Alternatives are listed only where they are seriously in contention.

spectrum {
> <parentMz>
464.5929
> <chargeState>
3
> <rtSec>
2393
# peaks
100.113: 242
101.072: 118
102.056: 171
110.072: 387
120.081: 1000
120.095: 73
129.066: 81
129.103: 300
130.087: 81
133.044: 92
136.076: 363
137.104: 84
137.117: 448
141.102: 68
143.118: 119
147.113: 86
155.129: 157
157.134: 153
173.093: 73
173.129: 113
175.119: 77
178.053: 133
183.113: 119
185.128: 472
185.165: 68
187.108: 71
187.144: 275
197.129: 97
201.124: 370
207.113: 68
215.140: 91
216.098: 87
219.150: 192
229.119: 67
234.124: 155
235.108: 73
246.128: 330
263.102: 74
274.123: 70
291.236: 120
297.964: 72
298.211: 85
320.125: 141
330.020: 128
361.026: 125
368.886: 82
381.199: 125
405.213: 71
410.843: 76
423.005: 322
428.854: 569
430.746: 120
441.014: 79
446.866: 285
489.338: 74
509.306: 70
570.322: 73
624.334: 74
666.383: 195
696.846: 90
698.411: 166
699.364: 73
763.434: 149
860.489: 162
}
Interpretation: VFDGIPPPYDK[+8.0142]K[+8.0142] - 50%
Measured neutral mass: 1390.757 Da
Annotated peaks:
ion	m/z
imm. F	120.08
imm. Y	136.08
y1-18	137.12
y1	155.13
a2	219.15
y2	291.24
int. FDG	320.13
y7(2+)	430.75
y5	666.38
y6	763.43
y7	860.49

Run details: The study looks for host proteins near annexin A3 (ANXA3) in hepatitis C virus-infected hepatoma cells, using BioID2 proximity labeling with SILAC quantification. ANXA3-BioID2 or BioID2-only cells, HCV-infected or uninfected, were biotin-labeled. Experimental condition: organism: Homo sapiens; hepatitis C virus; strain: Huh7.5; material: cell lysate streptavidin pull-down; extract: biotinylated proteins, streptavidin enrichment, in-gel trypsin digest. Digestion protease: trypsin. Instrument used: Q Exactive. Fragmentation used: HCD.